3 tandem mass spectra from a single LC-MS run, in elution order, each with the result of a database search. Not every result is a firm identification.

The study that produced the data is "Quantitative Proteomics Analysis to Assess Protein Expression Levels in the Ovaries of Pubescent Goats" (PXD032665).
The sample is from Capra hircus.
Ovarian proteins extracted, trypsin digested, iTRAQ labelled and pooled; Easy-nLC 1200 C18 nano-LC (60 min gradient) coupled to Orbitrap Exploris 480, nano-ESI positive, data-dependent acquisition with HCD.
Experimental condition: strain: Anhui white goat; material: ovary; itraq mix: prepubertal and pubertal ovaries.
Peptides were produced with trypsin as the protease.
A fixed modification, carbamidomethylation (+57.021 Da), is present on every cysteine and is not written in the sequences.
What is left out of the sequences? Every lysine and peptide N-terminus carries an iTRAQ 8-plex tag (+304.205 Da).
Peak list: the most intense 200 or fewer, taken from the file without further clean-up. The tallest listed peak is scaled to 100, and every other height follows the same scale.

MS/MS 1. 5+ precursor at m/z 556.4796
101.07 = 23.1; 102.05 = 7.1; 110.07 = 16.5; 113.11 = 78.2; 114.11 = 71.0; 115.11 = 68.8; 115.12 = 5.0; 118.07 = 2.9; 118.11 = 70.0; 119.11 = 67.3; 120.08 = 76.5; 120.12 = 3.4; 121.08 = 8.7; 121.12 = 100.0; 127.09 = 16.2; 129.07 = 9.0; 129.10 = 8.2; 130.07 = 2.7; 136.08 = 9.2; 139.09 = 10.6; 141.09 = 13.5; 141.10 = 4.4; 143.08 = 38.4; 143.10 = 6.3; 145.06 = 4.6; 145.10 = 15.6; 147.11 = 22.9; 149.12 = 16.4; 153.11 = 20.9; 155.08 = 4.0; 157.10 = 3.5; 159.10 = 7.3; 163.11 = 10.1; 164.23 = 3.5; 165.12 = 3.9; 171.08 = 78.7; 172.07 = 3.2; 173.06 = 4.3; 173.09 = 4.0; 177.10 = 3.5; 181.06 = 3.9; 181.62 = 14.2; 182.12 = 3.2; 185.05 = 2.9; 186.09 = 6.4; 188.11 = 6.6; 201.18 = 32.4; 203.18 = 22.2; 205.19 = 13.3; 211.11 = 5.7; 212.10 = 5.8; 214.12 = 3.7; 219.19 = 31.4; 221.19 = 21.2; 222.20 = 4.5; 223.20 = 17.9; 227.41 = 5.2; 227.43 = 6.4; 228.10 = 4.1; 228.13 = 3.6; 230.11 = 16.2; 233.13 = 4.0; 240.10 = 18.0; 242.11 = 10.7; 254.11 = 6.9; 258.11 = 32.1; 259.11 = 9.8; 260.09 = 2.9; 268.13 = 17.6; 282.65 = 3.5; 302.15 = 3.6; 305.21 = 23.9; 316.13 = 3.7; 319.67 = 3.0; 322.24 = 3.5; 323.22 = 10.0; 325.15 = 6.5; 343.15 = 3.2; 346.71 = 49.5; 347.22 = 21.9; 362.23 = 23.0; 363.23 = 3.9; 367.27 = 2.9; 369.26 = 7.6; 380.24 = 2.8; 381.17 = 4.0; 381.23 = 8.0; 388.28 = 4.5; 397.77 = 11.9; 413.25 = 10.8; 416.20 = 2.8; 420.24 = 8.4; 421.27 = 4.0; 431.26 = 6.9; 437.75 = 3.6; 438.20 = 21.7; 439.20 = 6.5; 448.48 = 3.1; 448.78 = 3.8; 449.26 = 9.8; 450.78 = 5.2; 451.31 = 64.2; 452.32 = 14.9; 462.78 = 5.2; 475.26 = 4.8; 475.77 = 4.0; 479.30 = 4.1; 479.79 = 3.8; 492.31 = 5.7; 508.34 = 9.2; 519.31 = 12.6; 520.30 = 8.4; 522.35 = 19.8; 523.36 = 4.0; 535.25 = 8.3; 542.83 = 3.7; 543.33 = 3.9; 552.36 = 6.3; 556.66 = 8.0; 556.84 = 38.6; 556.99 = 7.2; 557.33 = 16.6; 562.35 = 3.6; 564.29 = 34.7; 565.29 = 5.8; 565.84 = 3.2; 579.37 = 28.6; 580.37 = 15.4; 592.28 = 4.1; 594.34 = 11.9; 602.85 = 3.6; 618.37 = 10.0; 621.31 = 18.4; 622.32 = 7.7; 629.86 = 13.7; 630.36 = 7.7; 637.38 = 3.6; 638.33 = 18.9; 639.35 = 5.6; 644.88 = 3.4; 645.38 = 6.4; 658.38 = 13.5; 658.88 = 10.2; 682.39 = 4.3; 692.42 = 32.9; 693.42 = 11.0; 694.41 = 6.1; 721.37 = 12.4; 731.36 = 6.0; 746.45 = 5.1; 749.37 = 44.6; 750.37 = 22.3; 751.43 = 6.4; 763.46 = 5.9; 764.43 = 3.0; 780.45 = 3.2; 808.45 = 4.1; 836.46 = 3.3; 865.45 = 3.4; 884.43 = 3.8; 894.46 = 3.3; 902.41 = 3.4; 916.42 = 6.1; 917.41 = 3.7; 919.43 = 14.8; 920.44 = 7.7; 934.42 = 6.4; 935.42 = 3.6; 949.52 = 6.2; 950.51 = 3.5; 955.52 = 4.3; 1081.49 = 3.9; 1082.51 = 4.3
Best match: GSDGQP(ox)GPP(ox)GPP(ox)GTAGFP(ox)GSP(ox)GAK (prob. 0.30); alternatively another sequence or form (prob. 0.70)
Measured neutral mass: 2777.362 Da
Interpreted peaks: [(451.31, "y1"), (522.35, "y2"), (579.37, "y3"), (692.42, "y4"), (346.71, "y4^2+"), (949.52, "y7"), (475.26, "y7^2+"), (362.23, "b1"), (449.26, "b2"), (564.29, "b3"), (621.31, "b4"), (749.37, "b5"), (919.43, "b7"), (562.35, "y3-NH3"), (381.23, "y5-H2O^2+"), (431.26, "b2-H2O"), (731.36, "b5-H2O"), (902.41, "b7-NH3"), (421.27, "a2"), (721.37, "a5"), (212.10, "internal GTA-H2O"), (230.11, "internal GTA"), (240.10, "internal P(ox)GS-H2O"), (242.11, "internal P(ox)GA"), (258.11, "internal P(ox)GS"), (260.09, "internal SDG"), (325.15, "internal GPP(ox)G"), (381.17, "internal P(ox)GPP(ox)"), (101.07, "Imm-Q"), (305.21, "whole tag"), (113.11, "reporter"), (114.11, "reporter"), (115.11, "reporter"), (115.12, "reporter"), (118.11, "reporter"), (119.11, "reporter"), (120.12, "reporter"), (121.12, "reporter"), (347.22, "y4^2+ isotope"), (363.23, "b1 isotope"), (452.32, "y1 isotope"), (475.77, "y7^2+ isotope"), (523.36, "y2 isotope"), (565.29, "b3 isotope"), (622.32, "b4 isotope"), (693.42, "y4 isotope"), (750.37, "b5 isotope"), (920.44, "b7 isotope")]

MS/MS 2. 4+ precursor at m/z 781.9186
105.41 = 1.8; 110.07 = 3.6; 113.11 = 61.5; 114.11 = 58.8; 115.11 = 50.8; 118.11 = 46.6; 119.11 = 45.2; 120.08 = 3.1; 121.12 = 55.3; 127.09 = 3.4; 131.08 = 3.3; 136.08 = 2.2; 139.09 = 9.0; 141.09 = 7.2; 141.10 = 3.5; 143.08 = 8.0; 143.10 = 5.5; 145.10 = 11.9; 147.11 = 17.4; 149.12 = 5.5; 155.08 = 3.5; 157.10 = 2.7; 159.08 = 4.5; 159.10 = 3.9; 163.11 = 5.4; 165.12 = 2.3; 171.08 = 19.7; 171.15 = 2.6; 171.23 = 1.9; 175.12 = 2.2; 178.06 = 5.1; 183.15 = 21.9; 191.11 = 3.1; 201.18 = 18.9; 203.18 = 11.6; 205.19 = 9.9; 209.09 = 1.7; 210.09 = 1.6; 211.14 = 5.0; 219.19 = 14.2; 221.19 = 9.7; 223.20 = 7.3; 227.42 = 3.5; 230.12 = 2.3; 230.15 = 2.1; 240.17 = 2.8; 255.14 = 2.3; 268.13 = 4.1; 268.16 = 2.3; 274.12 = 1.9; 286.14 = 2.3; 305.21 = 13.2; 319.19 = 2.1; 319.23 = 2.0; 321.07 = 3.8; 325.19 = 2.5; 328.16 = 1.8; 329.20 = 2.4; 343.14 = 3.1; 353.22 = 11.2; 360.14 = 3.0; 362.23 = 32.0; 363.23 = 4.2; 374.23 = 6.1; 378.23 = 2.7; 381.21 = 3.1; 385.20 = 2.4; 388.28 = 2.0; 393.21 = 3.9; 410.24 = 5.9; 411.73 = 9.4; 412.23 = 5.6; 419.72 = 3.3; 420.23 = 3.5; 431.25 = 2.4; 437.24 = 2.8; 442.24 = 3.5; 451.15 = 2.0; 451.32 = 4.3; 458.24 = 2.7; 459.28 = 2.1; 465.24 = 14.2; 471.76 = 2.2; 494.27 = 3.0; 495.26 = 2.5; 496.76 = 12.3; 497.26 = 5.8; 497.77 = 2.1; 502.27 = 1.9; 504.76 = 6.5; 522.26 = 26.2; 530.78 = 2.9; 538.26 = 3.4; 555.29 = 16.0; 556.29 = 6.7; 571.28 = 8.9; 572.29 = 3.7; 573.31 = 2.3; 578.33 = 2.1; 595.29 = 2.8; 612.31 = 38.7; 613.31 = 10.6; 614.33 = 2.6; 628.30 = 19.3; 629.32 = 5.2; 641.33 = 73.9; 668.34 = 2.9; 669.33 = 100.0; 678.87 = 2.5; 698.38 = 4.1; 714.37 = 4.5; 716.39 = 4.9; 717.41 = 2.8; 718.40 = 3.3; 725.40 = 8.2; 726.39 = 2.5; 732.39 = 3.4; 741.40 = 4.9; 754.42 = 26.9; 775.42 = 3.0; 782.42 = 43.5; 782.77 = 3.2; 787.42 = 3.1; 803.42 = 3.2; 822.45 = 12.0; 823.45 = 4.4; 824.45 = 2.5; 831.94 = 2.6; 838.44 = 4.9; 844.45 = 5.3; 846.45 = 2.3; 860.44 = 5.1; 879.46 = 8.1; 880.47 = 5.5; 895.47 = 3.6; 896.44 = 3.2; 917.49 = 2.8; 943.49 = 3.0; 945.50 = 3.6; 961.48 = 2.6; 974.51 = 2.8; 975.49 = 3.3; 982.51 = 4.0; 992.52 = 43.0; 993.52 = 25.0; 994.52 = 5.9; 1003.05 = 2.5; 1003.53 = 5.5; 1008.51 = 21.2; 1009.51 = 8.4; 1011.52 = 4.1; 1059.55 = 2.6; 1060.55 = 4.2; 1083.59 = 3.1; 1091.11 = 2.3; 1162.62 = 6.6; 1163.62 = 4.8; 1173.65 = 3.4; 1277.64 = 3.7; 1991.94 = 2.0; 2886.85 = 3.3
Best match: GP(ox)P(ox)GSAGTP(ox)GKDGLNGLP(ox)GPIGP(ox)P(ox)GPR (prob. 0.50); alternatively GP(ox)P(ox)GSAGTP(ox)GKDGLNGLP(ox)GPIGPP(ox)GP(ox)R (prob. 0.20); alternatively another sequence or form (prob. 0.30)
The site of the modification is ambiguous.
Measured neutral mass: 3123.645 Da
Interpreted peaks, assuming the first: [(175.12, "y1"), (329.20, "y3"), (442.24, "y4"), (555.29, "y5"), (612.31, "y6"), (725.40, "y7"), (822.45, "y8"), (411.73, "y8^2+"), (879.46, "y9"), (992.52, "y10"), (496.76, "y10^2+"), (1162.62, "y12"), (846.45, "y24^3+"), (362.23, "b1"), (732.39, "b5"), (803.42, "b6"), (860.44, "b7"), (961.48, "b8"), (255.14, "y2-NH3"), (538.26, "y5-NH3"), (595.29, "y6-NH3"), (975.49, "y10-NH3"), (714.37, "b5-H2O"), (943.49, "b8-H2O"), (775.42, "a6"), (230.12, "internal AGT"), (268.13, "internal P(ox)GP"), (268.16, "internal GPI"), (286.14, "internal DGL"), (381.21, "internal LP(ox)GP"), (718.40, "internal P(ox)GKD"), (113.11, "reporter"), (114.11, "reporter"), (115.11, "reporter"), (118.11, "reporter"), (119.11, "reporter"), (121.12, "reporter"), (363.23, "b1 isotope"), (412.23, "y8^2+ isotope"), (497.26, "y10^2+ isotope"), (497.77, "y10^2+ 2nd isotope"), (556.29, "y5 isotope"), (613.31, "y6 isotope"), (726.39, "y7 isotope"), (823.45, "y8 isotope"), (880.47, "y9 isotope"), (993.52, "y10 isotope"), (994.52, "y10 2nd isotope"), (1163.62, "y12 isotope")]

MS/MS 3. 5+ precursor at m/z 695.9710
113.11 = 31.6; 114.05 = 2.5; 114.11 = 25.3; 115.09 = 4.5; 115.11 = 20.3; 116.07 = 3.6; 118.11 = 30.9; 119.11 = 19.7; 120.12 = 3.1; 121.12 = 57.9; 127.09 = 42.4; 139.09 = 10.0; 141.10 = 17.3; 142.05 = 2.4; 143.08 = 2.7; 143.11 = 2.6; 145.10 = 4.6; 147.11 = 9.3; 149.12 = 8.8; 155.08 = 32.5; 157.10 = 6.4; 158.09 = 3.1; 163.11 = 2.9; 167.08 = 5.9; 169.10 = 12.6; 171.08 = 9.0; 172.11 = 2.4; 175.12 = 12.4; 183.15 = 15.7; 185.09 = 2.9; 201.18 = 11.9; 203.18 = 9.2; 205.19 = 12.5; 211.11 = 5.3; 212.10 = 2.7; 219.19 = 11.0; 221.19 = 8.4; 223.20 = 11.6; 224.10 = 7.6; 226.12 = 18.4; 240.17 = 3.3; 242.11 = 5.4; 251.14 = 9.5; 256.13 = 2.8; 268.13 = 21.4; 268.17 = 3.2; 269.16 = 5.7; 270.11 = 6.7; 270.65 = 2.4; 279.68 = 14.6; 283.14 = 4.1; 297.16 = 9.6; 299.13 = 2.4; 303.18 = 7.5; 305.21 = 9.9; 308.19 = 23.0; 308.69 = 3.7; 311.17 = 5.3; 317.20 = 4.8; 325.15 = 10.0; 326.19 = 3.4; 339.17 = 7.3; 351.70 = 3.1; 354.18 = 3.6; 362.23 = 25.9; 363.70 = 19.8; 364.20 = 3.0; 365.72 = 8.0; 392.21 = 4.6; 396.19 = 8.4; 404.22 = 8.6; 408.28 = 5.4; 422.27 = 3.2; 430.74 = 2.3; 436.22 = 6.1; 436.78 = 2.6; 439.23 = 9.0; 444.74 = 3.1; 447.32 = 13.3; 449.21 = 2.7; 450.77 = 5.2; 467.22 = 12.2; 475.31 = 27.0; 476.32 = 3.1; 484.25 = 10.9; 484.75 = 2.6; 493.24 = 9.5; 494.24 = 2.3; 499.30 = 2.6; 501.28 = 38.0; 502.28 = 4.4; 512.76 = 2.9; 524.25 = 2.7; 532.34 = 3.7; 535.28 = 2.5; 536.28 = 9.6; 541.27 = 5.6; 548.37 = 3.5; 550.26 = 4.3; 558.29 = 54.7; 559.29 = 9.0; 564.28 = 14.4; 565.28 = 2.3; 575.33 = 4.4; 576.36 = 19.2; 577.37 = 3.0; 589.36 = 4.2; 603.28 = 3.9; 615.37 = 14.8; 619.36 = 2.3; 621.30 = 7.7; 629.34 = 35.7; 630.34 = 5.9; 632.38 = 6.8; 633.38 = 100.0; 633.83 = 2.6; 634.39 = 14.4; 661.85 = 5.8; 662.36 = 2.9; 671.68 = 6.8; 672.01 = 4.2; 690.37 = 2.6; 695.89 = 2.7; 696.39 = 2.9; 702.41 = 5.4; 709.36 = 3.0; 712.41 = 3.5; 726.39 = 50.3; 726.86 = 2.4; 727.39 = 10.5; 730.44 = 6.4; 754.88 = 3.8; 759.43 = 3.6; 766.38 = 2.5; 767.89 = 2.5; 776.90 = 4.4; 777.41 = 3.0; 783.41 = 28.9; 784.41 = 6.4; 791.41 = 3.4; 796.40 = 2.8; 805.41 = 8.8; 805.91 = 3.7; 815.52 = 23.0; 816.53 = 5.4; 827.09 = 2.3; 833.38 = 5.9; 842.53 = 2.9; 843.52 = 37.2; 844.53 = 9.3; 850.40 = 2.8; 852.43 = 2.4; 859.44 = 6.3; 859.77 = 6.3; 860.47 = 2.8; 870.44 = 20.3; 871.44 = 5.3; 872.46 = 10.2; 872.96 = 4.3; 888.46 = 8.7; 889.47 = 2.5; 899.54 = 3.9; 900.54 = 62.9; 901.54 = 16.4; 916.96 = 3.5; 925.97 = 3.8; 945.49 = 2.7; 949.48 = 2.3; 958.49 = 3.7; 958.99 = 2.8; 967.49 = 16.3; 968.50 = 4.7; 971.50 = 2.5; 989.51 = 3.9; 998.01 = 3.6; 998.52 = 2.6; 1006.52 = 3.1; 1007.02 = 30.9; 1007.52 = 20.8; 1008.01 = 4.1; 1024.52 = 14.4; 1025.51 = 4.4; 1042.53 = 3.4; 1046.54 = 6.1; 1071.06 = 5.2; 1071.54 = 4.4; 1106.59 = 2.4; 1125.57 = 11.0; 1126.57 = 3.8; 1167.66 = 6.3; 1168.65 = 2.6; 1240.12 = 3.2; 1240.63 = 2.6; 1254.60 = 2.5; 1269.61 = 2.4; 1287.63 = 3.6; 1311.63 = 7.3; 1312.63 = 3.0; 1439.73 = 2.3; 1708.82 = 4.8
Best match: GLTGPIGPP(ox)GPAGAPGDKGETGPSGPAGPTGAR (prob. 0.70); alternatively another sequence or form (prob. 0.30)
Measured neutral mass: 3474.819 Da
Interpreted peaks: [(175.12, "y1"), (303.18, "y3"), (404.22, "y4"), (501.28, "y5"), (251.14, "y5^2+"), (558.29, "y6"), (629.34, "y7"), (726.39, "y8"), (363.70, "y8^2+"), (783.41, "y9"), (392.21, "y9^2+"), (870.44, "y10"), (967.49, "y11"), (484.25, "y11^2+"), (1024.52, "y12"), (512.76, "y12^2+"), (1125.57, "y13"), (1254.60, "y14"), (1311.63, "y15"), (872.46, "y16^2+"), (958.49, "y18^2+"), (1007.02, "y19^2+"), (671.68, "y19^3+"), (1042.53, "y20^2+"), (1071.06, "y21^2+"), (1240.12, "y25^2+"), (827.09, "y25^3+"), (859.44, "y26^3+"), (362.23, "b1"), (475.31, "b2"), (576.36, "b3"), (633.38, "b4"), (730.44, "b5"), (843.52, "b6"), (900.54, "b7"), (1167.66, "b10"), (158.09, "y1-NH3"), (541.27, "y6-NH3"), (270.65, "y6-H2O^2+"), (709.36, "y8-NH3"), (766.38, "y9-NH3"), (852.43, "y10-H2O"), (949.48, "y11-H2O"), (998.01, "y19-H2O^2+"), (615.37, "b4-H2O"), (447.32, "a2"), (548.37, "a3"), (815.52, "a6"), (127.09, "internal GP-CO"), (141.10, "internal PA-CO"), (143.08, "internal P(ox)G-CO"), (155.08, "internal GP"), (157.10, "internal PS-CO"), (167.08, "internal PS-H2O"), (169.10, "internal PA"), (171.08, "internal P(ox)G"), (185.09, "internal PS"), (211.11, "internal PP(ox)"), (224.10, "internal GPS-H2O"), (226.12, "internal GPA"), (242.11, "internal GPS"), (256.13, "internal TGP"), (268.13, "internal GPP(ox)"), (268.17, "internal GPI"), (270.11, "internal PGD"), (283.14, "internal GPAG"), (297.16, "internal PAGA"), (299.13, "internal GPSG"), (325.15, "internal GPP(ox)G"), (339.17, "internal P(ox)GPA"), (396.19, "internal P(ox)GPAG"), (436.22, "internal PP(ox)GPA"), (467.22, "internal P(ox)GPAGA"), (493.24, "internal PP(ox)GPAG"), (535.28, "internal PIGPP(ox)G"), (702.41, "internal PGDK"), (759.43, "internal PGDKG"), (113.11, "reporter"), (114.11, "reporter"), (115.11, "reporter"), (118.11, "reporter"), (119.11, "reporter"), (120.12, "reporter"), (121.12, "reporter"), (476.32, "b2 isotope"), (494.24, "internal PP(ox)GPAG isotope"), (502.28, "y5 isotope"), (559.29, "y6 isotope"), (577.37, "b3 isotope"), (630.34, "y7 isotope"), (634.39, "b4 isotope"), (727.39, "y8 isotope"), (784.41, "y9 isotope"), (816.53, "a6 isotope"), (844.53, "b6 isotope"), (871.44, "y10 isotope"), (872.96, "y16^2+ isotope"), (901.54, "b7 isotope"), (958.99, "y18^2+ isotope"), (968.50, "y11 isotope"), (998.52, "y19-H2O^2+ isotope"), (1007.52, "y19^2+ isotope"), (1008.01, "y19^2+ 2nd isotope"), (1025.51, "y12 isotope"), (1126.57, "y13 isotope"), (1240.63, "y25^2+ isotope"), (1312.63, "y15 isotope")]